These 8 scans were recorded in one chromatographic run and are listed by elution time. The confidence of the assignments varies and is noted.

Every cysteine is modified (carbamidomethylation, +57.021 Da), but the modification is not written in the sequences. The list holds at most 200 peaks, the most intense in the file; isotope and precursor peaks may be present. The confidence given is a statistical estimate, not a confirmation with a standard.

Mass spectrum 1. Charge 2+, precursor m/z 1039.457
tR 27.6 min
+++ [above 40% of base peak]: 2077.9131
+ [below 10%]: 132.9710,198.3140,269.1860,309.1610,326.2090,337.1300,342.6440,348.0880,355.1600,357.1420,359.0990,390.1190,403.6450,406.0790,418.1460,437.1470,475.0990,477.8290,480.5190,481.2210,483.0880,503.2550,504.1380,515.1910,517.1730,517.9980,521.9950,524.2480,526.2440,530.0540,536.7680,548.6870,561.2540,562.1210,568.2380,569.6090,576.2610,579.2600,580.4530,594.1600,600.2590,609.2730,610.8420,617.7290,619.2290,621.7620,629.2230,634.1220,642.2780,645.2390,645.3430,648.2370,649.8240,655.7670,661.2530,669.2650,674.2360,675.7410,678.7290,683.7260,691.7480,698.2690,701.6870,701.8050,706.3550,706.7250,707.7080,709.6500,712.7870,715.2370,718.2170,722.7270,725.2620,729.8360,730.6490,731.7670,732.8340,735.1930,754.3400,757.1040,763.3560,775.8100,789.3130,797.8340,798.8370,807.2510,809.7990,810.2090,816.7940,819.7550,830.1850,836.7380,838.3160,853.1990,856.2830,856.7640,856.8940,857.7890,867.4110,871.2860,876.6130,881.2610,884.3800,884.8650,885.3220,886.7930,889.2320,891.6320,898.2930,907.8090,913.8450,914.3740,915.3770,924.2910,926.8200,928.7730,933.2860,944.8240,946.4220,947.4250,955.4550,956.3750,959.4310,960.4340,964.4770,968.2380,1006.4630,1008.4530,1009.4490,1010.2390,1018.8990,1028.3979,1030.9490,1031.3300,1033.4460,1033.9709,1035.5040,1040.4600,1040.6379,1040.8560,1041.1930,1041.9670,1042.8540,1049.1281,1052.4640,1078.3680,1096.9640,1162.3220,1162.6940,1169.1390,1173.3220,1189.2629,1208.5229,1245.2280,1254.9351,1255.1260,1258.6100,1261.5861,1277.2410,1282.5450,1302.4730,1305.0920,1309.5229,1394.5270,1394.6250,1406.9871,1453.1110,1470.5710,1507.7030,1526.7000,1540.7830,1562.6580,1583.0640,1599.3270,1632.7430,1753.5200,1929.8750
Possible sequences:
1. GEVCPANWEAGKEAMSADR	tentative, 60%
Peak assignments: 561.2540 (y5-H2O); 579.2600 (y5); 732.8340 (y13²⁺); 914.3740 (b8); 915.3770 (b8 isotope); 946.4220 (y17²⁺); 1030.9490 (parent-NH3²⁺); 1035.5040 (y10); 1282.5450 (b12-NH3); 1632.7430 (y15); 2077.9131 (parent)

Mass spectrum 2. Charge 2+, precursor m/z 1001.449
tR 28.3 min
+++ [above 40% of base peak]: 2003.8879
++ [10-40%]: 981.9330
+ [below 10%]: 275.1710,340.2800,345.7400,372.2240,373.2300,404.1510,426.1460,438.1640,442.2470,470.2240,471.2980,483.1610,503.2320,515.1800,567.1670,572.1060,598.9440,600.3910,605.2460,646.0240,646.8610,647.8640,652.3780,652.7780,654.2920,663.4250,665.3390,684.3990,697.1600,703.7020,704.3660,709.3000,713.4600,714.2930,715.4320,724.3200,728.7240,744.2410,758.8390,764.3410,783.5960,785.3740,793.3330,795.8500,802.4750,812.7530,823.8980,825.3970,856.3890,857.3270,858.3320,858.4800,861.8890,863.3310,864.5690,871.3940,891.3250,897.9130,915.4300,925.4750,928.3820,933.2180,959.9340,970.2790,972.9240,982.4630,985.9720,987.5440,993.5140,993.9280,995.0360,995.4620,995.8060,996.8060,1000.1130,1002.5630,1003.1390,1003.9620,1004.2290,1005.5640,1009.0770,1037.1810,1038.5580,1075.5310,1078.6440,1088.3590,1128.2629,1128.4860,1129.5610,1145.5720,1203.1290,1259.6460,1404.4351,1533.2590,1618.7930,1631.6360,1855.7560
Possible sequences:
1. [Gln->pyro-Glu]-QPGCSACLAMNDDKVPAGK	good, 90%
Peak assignments: 275.1710 (y3); 372.2240 (y4); 373.2300 (y4 isotope); 426.1460 (b4); 471.2980 (y5); 744.2410 (b7); 857.3270 (b8); 858.3320 (b8 isotope); 925.4750 (y9-H2O); 928.3820 (b9); 1145.5720 (y11); 1855.7560 (b18)

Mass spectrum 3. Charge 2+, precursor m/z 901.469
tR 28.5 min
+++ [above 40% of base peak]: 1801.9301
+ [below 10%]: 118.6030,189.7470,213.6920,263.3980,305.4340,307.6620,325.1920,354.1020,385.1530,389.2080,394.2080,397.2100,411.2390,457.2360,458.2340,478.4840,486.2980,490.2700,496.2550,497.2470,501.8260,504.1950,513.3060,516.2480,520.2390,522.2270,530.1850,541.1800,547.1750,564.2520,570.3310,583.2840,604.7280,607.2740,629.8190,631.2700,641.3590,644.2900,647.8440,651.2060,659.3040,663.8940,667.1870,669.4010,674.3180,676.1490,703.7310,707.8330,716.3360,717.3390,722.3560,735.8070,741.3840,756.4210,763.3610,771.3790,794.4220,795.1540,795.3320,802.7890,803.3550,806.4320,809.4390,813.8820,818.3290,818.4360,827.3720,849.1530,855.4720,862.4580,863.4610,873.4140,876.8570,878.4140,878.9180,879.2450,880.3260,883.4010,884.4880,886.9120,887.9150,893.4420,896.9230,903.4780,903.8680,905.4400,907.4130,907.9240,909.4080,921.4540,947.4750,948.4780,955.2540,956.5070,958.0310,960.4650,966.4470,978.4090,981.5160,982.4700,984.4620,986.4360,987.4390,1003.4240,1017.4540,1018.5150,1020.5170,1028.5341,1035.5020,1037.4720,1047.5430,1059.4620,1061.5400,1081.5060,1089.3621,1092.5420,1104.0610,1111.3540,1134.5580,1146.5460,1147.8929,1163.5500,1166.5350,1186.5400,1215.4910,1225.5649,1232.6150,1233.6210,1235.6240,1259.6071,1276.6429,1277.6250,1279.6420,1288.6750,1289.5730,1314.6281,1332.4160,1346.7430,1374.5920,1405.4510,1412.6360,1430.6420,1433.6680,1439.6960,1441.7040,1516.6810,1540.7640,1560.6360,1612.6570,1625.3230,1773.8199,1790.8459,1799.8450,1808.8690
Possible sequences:
1. KVNDIVDAENTLTNQK	good, 90%
Peak assignments: 325.1920 (b3-NH3); 389.2080 (y3); 457.2360 (b4); 570.3310 (b5); 647.8440 (b12-H2O²⁺); 669.4010 (b6); 722.3560 (y13-NH3²⁺); 818.4360 (y7); 947.4750 (y8); 948.4780 (y8 isotope); 1018.5150 (y9); 1081.5060 (b10-NH3); 1232.6150 (y11); 1233.6210 (y11 isotope); 1801.9301 (parent)

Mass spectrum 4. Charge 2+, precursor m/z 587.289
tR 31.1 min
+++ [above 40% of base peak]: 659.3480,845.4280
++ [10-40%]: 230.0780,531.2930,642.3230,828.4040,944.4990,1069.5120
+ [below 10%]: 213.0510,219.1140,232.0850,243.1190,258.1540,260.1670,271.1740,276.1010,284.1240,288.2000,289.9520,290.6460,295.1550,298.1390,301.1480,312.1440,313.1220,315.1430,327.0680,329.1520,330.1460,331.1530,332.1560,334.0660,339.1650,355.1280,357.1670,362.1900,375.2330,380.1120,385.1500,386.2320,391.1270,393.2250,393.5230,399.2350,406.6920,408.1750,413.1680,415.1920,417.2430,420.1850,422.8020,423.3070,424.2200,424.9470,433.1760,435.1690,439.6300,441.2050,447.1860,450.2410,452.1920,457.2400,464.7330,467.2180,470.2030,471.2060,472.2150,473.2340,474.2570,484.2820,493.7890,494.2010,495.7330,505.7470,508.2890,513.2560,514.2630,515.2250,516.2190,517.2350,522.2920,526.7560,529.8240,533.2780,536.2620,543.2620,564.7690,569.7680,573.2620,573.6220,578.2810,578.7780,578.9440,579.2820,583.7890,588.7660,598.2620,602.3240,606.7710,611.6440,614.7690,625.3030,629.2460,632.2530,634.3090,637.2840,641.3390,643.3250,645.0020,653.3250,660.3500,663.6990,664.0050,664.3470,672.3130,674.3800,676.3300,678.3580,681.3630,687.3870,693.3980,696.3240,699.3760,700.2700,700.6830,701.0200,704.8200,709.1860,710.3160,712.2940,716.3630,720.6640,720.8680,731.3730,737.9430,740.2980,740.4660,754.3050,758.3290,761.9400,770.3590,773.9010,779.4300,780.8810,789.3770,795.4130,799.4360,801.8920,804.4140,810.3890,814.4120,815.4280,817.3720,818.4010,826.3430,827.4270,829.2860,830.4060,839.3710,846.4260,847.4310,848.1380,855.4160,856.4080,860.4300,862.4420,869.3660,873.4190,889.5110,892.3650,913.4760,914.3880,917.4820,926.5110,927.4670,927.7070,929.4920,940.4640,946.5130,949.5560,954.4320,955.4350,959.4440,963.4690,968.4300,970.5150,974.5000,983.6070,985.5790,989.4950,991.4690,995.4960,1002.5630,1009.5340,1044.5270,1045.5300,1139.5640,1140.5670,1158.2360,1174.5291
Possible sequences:
1. DNVWQNELR	firm, 99%
Peak assignments: 213.0510 (b2-NH3); 230.0780 (b2); 271.1740 (y2-NH3); 288.2000 (y2); 301.1480 (a3); 329.1520 (b3); 399.2350 (y3-H2O); 417.2430 (y3); 514.2630 (y4-NH3); 515.2250 (b4); 531.2930 (y4); 578.2810 (parent-H2O²⁺); 578.7780 (parent-NH3²⁺); 641.3390 (y5-H2O); 642.3230 (y5-NH3); 643.3250 (y5-NH3 isotope); 659.3480 (y5); 660.3500 (y5 isotope); 740.2980 (b6-NH3); 827.4270 (y6-H2O); 828.4040 (y6-NH3); 845.4280 (y6); 846.4260 (y6 isotope); 847.4310 (y6 2nd isotope); 927.4670 (y7-NH3); 944.4990 (y7)

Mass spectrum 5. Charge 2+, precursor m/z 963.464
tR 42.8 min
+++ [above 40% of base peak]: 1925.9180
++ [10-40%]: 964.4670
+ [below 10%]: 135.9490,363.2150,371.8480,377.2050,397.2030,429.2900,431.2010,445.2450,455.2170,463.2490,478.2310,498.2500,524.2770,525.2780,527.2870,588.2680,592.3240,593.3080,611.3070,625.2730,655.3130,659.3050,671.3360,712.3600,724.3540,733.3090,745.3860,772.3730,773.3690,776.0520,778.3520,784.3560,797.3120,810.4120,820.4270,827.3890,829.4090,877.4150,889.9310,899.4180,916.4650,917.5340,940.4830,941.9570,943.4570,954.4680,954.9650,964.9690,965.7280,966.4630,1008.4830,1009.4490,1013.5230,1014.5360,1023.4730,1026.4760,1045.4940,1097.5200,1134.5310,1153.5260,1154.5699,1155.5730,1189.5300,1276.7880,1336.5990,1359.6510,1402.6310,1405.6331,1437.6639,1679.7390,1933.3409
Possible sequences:
1. TQDKDALGALEMEFETK	good, 90%
Peak assignments: 377.2050 (y3); 455.2170 (b4-H2O); 524.2770 (y4); 588.2680 (b5); 659.3050 (b6); 772.3730 (b7); 784.3560 (y6); 829.4090 (b8); 954.4680 (parent-H2O²⁺); 954.9650 (parent-H2O²⁺ isotope); 1008.4830 (y8-H2O); 1009.4490 (y8-NH3); 1013.5230 (b10); 1026.4760 (y8); 1097.5200 (y9); 1402.6310 (b13); 1925.9180 (parent)

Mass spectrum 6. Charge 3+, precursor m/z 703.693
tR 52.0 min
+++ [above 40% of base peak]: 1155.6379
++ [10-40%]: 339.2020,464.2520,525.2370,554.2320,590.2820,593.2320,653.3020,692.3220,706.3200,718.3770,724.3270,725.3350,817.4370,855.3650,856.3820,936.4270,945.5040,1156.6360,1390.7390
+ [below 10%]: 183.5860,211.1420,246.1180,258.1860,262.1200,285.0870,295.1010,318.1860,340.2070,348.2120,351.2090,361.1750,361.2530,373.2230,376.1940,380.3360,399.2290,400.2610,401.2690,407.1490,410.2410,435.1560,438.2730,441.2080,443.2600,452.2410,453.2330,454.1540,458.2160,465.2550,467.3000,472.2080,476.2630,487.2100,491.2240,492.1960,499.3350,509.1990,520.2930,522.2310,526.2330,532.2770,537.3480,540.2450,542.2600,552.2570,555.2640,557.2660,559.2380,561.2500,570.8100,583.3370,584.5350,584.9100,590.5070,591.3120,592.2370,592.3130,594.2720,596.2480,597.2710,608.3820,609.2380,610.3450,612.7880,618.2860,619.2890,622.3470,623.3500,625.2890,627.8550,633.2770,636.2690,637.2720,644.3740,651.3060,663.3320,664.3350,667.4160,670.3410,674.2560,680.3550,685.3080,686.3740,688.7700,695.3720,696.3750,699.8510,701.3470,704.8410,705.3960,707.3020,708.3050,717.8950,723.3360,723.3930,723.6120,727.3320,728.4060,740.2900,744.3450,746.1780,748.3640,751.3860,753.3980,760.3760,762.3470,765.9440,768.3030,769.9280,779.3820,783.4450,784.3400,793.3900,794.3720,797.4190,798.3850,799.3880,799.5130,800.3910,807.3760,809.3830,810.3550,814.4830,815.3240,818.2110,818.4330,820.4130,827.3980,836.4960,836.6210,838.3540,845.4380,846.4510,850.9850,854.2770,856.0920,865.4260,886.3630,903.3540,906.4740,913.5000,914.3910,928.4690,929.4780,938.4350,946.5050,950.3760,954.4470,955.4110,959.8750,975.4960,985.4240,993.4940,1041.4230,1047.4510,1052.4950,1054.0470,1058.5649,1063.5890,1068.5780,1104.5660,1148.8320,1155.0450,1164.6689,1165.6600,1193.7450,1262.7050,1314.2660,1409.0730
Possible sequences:
1. QYDFVAMVPLQVQNSIEK	firm, 99%
Peak assignments: 339.2020 (int(PLQ)); 340.2070 (int(PLQ) isotope); 407.1490 (b3); 438.2730 (int(VPLQ)); 464.2520 (y8-H2O²⁺); 476.2630 (y4); 525.2370 (int(YDFV)); 526.2330 (a4); 554.2320 (b4); 627.8550 (y11²⁺); 636.2690 (b5-NH3); 637.2720 (b5-NH3 isotope); 653.3020 (b5); 701.3470 (y6-NH3); 706.3200 (b6-H2O); 707.3020 (b6-NH3); 708.3050 (b6-NH3 isotope); 718.3770 (y6); 724.3270 (b6); 725.3350 (b6 isotope); 769.9280 (y14-NH3²⁺); 817.4370 (y7); 818.4330 (y7 isotope); 838.3540 (b7-NH3); 855.3650 (b7); 928.4690 (y8-NH3); 929.4780 (y8-NH3 isotope); 936.4270 (b8-H2O); 945.5040 (y8); 946.5050 (y8 isotope); 954.4470 (b8); 1058.5649 (y9); 1155.6379 (y10); 1156.6360 (y10 isotope)

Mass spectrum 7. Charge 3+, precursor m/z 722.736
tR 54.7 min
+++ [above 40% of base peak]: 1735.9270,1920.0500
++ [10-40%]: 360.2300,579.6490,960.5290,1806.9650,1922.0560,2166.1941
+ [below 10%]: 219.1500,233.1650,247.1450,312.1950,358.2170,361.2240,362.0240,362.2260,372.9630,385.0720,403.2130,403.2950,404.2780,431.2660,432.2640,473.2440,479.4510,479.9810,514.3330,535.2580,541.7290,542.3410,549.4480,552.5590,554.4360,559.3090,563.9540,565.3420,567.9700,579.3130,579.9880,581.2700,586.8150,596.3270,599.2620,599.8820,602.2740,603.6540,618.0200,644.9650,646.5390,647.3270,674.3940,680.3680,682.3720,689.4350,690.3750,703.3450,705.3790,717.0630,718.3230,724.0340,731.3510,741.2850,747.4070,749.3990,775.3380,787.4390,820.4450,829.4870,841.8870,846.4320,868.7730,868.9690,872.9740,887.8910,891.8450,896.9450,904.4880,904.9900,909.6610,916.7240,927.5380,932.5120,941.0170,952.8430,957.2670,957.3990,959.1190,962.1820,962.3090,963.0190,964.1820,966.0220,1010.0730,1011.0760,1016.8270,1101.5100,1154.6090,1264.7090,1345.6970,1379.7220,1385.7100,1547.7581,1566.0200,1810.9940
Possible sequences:
1. FVLAPFIDENKVLDAAYLK	good, 90%
Peak assignments: 219.1500 (a2); 247.1450 (b2); 360.2300 (b3); 431.2660 (b4); 473.2440 (int(PFID)); 680.3680 (y6); 717.0630 (parent-NH3³⁺); 960.5290 (y17²⁺); 1010.0730 (y18²⁺); 1735.9270 (y15); 1806.9650 (y16); 1920.0500 (y17); 2166.1941 (parent)

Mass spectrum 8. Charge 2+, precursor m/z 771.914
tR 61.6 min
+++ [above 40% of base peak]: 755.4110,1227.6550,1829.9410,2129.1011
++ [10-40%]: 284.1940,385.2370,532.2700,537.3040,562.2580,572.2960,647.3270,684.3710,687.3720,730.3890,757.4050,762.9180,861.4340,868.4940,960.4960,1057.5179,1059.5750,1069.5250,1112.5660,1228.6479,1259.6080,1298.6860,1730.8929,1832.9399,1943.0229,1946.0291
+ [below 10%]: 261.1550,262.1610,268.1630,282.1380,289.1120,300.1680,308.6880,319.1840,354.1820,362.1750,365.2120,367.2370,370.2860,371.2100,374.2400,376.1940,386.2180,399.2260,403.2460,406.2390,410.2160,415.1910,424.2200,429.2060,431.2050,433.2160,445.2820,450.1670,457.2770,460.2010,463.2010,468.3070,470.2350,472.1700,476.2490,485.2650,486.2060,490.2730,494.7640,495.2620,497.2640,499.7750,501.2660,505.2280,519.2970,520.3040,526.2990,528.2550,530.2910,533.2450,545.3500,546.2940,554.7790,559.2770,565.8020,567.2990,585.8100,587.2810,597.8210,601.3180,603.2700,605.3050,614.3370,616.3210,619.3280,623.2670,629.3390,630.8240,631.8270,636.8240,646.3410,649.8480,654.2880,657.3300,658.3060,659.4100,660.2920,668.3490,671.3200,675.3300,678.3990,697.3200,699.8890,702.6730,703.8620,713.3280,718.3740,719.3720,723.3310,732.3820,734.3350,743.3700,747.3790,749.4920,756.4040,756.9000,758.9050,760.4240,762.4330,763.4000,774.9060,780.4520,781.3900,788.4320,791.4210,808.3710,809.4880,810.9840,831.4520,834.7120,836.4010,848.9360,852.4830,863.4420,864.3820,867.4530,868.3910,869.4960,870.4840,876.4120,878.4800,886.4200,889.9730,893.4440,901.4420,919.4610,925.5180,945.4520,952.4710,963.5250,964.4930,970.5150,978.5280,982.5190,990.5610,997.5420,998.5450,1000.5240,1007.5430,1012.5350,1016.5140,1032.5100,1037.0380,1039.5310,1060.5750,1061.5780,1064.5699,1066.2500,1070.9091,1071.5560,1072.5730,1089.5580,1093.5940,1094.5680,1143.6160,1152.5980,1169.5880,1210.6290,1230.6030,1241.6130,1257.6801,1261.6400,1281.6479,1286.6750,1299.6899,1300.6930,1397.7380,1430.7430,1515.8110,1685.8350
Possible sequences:
1. LGLFDEIAFYINK	firm, 99%
Peak assignments: 261.1550 (y2); 262.1610 (y2 isotope); 284.1940 (b3); 374.2400 (y3); 424.2200 (int(FYI)); 490.2730 (y8-H2O²⁺); 495.2620 (int(IAFY)); 505.2280 (int(LFDE)); 519.2970 (y4-H2O); 520.3040 (y4-H2O isotope); 537.3040 (y4); 546.2940 (b5); 657.3300 (b6-H2O); 675.3300 (b6); 684.3710 (y5); 755.4110 (y6); 760.4240 (a7); 762.9180 (parent-H2O²⁺); 763.4000 (parent-NH3²⁺); 788.4320 (b7); 868.4940 (y7); 869.4960 (y7 isotope); 997.5420 (y8); 998.5450 (y8 isotope); 1094.5680 (y9-H2O); 1112.5660 (y9); 1169.5880 (b10); 1241.6130 (y10-H2O); 1259.6080 (y10)
Likely interfering peptide: SVGQITAFDVAPAVVMFLGEHK (3+, m/z 772.73): 470.2350 (y4); 730.3890 (y6); 861.4340 (y7); 960.4960 (y8); 1089.5580 (b11); 1227.6550 (y11); 1298.6860 (y12); 1730.8929 (y16)

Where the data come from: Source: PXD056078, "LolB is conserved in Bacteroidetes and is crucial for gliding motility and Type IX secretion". The material is from Flavobacterium johnsoniae. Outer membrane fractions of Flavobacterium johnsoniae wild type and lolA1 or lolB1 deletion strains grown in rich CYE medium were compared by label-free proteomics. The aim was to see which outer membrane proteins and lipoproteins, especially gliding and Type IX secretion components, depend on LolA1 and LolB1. Digestion protease: trypsin. The mass spectrometer was timsTOF Pro.